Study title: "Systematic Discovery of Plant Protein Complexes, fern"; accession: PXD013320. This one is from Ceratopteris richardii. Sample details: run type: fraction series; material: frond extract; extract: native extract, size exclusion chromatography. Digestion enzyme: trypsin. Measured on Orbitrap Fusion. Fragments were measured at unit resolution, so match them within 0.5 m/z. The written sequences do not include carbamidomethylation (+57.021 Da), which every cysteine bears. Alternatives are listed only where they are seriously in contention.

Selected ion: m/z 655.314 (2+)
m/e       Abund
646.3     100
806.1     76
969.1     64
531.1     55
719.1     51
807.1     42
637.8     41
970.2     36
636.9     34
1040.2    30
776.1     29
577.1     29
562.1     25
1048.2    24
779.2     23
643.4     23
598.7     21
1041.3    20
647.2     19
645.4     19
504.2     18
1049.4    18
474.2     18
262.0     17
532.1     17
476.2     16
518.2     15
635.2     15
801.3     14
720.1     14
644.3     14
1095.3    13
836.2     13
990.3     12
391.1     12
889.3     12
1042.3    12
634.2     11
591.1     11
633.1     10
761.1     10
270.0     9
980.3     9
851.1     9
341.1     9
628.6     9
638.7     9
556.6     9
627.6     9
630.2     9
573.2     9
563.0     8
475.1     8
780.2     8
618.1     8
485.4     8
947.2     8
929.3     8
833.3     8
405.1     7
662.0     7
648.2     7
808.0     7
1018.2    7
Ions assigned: 646.3 = precursor-H2O++, 806.1 = y8+, 969.1 = y9+, 531.1 = y5+, 719.1 = y7+, 807.1 = y8+ isotope, 970.2 = y9+ isotope, 1040.2 = y10+, 1048.2 = b11+, 779.2 = b8+, 598.7 = y12++, 1041.3 = y10+ isotope, 504.2 = b5+, 1049.4 = b11+ isotope, 474.2 = y4+, 262.0 = y2+, 532.1 = y5+ isotope, 720.1 = y7+ isotope, 836.2 = b9+, 591.1 = b6+, 761.1 = b8-H2O+, 270.0 = b3+, 341.1 = b4+, 630.2 = b7-H2O+, 780.2 = b8+ isotope, 662.0 = y6+, 648.2 = b7+
Peptide call: IGVAYSGMGPDSR
Confidence in the match: 99%
Modified residues: none; Calculated mass: 1308.6132 Da; Share of listed intensity explained: 59%; Bonds covered: 9 of 12; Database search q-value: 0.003; Protein: Proteasome subunit alpha type (KP509_01G066300, A0A8T2VM49); Location: 72-84; Protein's organism: Ceratopteris richardii; Precursor neutral mass: 1308.613 Da; Residues whose order the peaks leave open: G2-V3, P10-D11, S12-R13